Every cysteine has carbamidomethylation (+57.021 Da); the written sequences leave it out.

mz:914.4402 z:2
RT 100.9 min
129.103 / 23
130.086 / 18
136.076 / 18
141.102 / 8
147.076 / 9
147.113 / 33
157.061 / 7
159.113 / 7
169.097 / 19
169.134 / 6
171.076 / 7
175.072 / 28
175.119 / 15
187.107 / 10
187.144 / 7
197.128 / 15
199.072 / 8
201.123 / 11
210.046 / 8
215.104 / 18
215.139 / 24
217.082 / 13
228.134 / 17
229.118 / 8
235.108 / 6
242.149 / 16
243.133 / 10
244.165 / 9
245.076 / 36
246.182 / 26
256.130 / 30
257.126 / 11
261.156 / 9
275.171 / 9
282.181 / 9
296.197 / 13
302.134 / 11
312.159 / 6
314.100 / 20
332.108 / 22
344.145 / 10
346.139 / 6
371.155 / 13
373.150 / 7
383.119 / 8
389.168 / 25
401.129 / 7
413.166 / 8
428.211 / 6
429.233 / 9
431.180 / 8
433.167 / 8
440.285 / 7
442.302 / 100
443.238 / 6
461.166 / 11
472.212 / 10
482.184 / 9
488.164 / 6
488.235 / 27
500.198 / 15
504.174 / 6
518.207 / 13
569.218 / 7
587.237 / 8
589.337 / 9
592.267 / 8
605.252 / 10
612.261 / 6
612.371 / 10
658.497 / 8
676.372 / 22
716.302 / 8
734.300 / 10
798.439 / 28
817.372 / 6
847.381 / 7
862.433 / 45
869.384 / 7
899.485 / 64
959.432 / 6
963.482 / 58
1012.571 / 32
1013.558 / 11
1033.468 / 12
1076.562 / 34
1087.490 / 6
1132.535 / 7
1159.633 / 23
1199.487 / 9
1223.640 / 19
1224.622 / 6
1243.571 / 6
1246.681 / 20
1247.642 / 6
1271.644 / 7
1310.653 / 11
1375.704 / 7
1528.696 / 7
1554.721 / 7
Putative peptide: SSVDESFITGESM(+15.99)PVVK
Confidence in the match: high
Calculated monoisotopic mass: 1826.8608 Da | Share of listed intensity explained: 57% | Bonds covered: 13 of 16 | Precursor neutral mass: 1826.866 Da
Peak labels: y1-H2O at 129.103, y1-NH3 at 130.086, a2 at 147.076, y1 at 147.113, b2-H2O at 157.061, b2 at 175.072, y2 at 246.182, b3-H2O at 256.130, internal PVV at 296.197, internal SVD at 302.134, internal DES-H2O at 314.100, internal DES at 332.108, internal VDE at 344.145, b4-H2O at 371.155, b4 at 389.168, internal SVDE at 431.180, y4 at 442.302, internal ESM(+15.99)P at 461.166, b5-H2O at 500.198, b5 at 518.207, b6-H2O at 587.237, y5 at 589.337, b6 at 605.252, y6-CH4SO at 612.371, y6 at 676.372, b7-H2O at 734.300, y8-CH4SO at 798.439, b8-H2O at 847.381, y8 at 862.433, y9-CH4SO at 899.485, y9 at 963.482, y10-CH4SO at 1012.571, y10 at 1076.562, y11-CH4SO at 1159.633, y11 at 1223.640, y12 at 1310.653, y13-CH4SO at 1375.704, y14 at 1554.721

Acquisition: Species listed for the study: Caenorhabditis elegans and Homo sapiens. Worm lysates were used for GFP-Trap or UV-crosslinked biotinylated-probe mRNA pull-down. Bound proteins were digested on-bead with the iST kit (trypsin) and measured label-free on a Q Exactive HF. The protease here was trypsin. Acquisition: HCD on Q Exactive HF.